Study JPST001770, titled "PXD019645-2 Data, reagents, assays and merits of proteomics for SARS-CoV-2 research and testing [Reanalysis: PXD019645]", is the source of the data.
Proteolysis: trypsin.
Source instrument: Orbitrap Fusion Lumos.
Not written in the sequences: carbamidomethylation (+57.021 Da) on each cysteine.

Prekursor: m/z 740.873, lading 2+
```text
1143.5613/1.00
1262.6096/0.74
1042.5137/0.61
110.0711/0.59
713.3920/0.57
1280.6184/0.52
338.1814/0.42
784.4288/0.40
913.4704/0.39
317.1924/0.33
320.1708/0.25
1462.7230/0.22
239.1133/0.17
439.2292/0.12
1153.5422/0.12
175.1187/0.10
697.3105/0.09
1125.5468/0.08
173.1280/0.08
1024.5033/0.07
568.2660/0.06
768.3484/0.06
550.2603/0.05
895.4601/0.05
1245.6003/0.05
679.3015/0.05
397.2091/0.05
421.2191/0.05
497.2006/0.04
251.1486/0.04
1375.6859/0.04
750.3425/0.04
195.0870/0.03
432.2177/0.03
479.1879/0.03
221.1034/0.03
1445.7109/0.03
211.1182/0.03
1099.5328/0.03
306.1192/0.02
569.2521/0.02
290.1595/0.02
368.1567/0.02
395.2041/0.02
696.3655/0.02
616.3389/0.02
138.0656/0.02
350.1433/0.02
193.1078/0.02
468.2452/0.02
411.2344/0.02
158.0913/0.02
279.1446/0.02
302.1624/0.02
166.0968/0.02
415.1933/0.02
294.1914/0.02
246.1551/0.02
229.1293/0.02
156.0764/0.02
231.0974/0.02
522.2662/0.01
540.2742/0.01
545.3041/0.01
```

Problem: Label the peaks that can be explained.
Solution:
m/z 175.1187: y1
m/z 246.1551: y2
m/z 317.1924: y3
m/z 432.2177: y4
m/z 545.3041: y5
m/z 616.3389: y6
m/z 713.3920: y7
m/z 784.4288: y8
m/z 913.4704: y9
m/z 1042.5137: y10
m/z 1143.5613: y11
m/z 1280.6184: y12
m/z 338.1814: b3
m/z 439.2292: b4
m/z 568.2660: b5
m/z 697.3105: b6
m/z 768.3484: b7
m/z 158.0913: y1-NH3
m/z 229.1293: y2-NH3
m/z 415.1933: y4-NH3
m/z 696.3655: y7-NH3
m/z 895.4601: y9-H2O
m/z 1024.5033: y10-H2O
m/z 1125.5468: y11-H2O
m/z 1262.6096: y12-H2O
m/z 1375.6859: y13-H2O
m/z 320.1708: b3-H2O
m/z 421.2191: b4-H2O
m/z 550.2603: b5-H2O
m/z 679.3015: b6-H2O
m/z 750.3425: b7-H2O
m/z 173.1280: a2
m/z 411.2344: a4
m/z 540.2742: a5
m/z 211.1182: int(HT-CO)
m/z 221.1034: int(HT-H2O)
m/z 231.0974: int(TE)
m/z 239.1133: int(HT)
m/z 251.1486: int(LH)
m/z 350.1433: int(HTE-H2O)
m/z 368.1567: int(HTE)
m/z 397.2091: int(PALD)
m/z 468.2452: int(PALDA)
m/z 497.2006: int(HTEE)
m/z 110.0711: imm. H

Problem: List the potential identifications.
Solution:
* SLHTEEAPALDAAR [0.99]

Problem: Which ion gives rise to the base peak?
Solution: m/z 1143.5613: y11, the last 11 residues (TEEAPALDAAR), charge 1+.